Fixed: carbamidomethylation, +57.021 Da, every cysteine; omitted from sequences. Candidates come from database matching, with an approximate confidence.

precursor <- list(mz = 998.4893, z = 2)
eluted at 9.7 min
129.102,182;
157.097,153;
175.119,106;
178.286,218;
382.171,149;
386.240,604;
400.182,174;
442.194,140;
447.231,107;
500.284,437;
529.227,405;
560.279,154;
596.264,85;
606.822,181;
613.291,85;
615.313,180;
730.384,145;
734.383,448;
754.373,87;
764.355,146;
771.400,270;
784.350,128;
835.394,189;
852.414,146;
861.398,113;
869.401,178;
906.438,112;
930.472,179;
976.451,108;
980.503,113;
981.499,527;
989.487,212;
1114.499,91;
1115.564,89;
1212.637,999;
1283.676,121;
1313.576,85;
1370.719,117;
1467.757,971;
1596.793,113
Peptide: SPSQEPSAPGKAEAVGEQAR
How sure: 99%
Elemental formula: C82H134N26O32
Theoretical neutral mass: 1994.9657 Da
Precursor mass error: -0.9 ppm
Intensity explained: 55%
Bond coverage: 10 of 19
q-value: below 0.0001
Source protein: Eukaryotic translation initiation factor 3 subunit B (Eif3b, Q8JZQ9)
Organism: Mus musculus
Measured neutral mass: 1994.964 Da
Order not shown by the fragments: S1-P2, S3-Q4, P9-K11, A12-E13, A14-V15, G16-A19
Peaks accounted for: a2 157.097; y1 175.119; b4-H2O 382.171; b4 400.182; int PSQE 442.194; b5 529.227; y5 560.279; y12^2+ 606.822; y7 730.384; y15^2+ 734.383; b8 784.350; y18^2+ 906.438; y9 930.472; precursor-H2O^2+ 989.487; y12 1212.637; y13 1283.676; y14 1370.719; y15 1467.757; y16 1596.793

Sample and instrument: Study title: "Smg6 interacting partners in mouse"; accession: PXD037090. The biological material was derived from Mus musculus. Experimental condition: material: chromatoid body from testis; genotype: control (Smg6 floxed, Ngn3-Cre negative); extract: DDX4 immunoprecipitation (chromatoid body isolation). Proteolytic enzyme: trypsin. Instrument = LTQ Orbitrap Elite; fragmentation = HCD.